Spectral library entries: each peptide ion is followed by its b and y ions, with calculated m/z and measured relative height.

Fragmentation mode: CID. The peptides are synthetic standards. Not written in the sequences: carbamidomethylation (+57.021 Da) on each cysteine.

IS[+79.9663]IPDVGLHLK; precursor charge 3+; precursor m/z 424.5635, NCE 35
147.113  2% <y1>
199.132  1% <y3++>
255.674  3% <y4++>
260.197  6% <y2>
281.090  5% <b2>
284.184  13% <y5++>
333.719  100% <y6++>
391.232  1% <y7++>
394.174  6% <b3>
397.256  14% <y3>
439.758  42% <y8++>
496.300  14% <y9++>
506.747  2% <b9++>
510.340  11% <y4>
563.289  2% <b10++>
567.361  32% <y5>
579.800  11% <y10++>
606.253  28% <b5>
666.430  4% <y6>
781.457  1% <y7>
878.509  4% <y8>

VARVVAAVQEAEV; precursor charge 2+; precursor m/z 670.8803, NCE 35
247.129  3% <y2>
318.166  3% <y3>
327.214  4% <b3>
383.750  2% <b8++>
426.282  4% <b4>
447.209  9% <y4>
512.301  18% <b10++>
525.351  30% <b5>
547.819  28% <b11++>
575.267  48% <y5>
596.388  23% <b6>
612.341  100% <b12++>
621.346  3% <y12++>
674.336  2% <y6>
745.373  8% <y7>
766.493  96% <b8>
816.410  16% <y8>
894.552  30% <b9>
915.478  2% <y9>
1014.547  3% <y10>
1023.595  19% <b10>
1094.632  35% <b11>
1223.674  2% <b12>

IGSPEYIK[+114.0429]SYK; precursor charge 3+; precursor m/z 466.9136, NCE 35
147.113  3% <y1>
171.113  10% <b2>
199.108  2% <y3++>
258.145  4% <b3>
310.176  11% <y2>
320.177  15% <y4++>
355.198  2% <b4>
376.719  22% <y5++>
397.208  37% <y3>
458.250  23% <y6++>
484.240  15% <b5>
501.766  3% <b8++>
522.772  2% <y7++>
545.282  1% <b9++>
571.298  67% <y8++>
614.814  83% <y9++>
626.814  1% <b10++>
639.346  61% <y4>
643.325  100% <y10++>
647.304  38% <b6>
752.430  10% <y5>
760.388  8% <b7>
915.493  3% <y6>

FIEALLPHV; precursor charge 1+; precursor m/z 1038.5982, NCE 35
352.198  100% <y3>
390.202  2% <b3>
461.239  17% <b4>
465.282  14% <y4>
574.324  50% <b5>
578.366  6% <y5>
649.403  18% <y6>
687.408  52% <b6>
778.446  8% <y7>
784.460  5% <b7>
891.530  3% <y8>
921.519  41% <b8>

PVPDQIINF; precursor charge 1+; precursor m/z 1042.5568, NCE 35
393.213  1% <y3>
409.208  5% <b4>
537.267  5% <b5>
634.356  5% <y5>
650.351  28% <b6>
763.435  35% <b7>
846.436  100% <y7>
877.478  25% <b8>
945.504  2% <y8>

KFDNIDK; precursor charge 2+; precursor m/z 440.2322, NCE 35
147.113  11% <y1>
262.140  7% <y2>
376.185  4% <y6++>
391.198  11% <b3>
489.267  19% <y4>
604.294  22% <y5>
618.325  4% <b5>
733.352  33% <b6>
751.362  100% <y6>

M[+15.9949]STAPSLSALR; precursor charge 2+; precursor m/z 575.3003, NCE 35
175.119  1% <y1>
235.075  16% <b2>
288.203  2% <y2>
336.122  6% <b3>
359.240  4% <y3>
372.224  9% <y7++>
407.159  19% <b4>
446.272  9% <y4>
559.356  4% <y5>
591.244  1% <b6>
646.388  3% <y6>
704.328  3% <b7>
743.441  100% <y7>
791.360  2% <b8>
814.478  28% <y8>
862.398  6% <b9>
915.526  17% <y9>
975.482  2% <b10>
1002.558  2% <y10>

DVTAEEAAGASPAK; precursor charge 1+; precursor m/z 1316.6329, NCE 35
387.187  2% <b4>
402.235  24% <y4>
473.272  11% <y5>
516.230  7% <b5>
530.293  59% <y6>
601.330  51% <y7>
645.273  11% <b6>
672.367  67% <y8>
716.310  23% <b7>
787.347  36% <b8>
801.410  42% <y9>
844.368  48% <b9>
915.405  60% <b10>
930.453  21% <y10>
1001.490  21% <y11>
1002.437  42% <b11>
1099.490  4% <b12>
1102.537  35% <y12>
1170.527  12% <b13>
1201.606  100% <y13>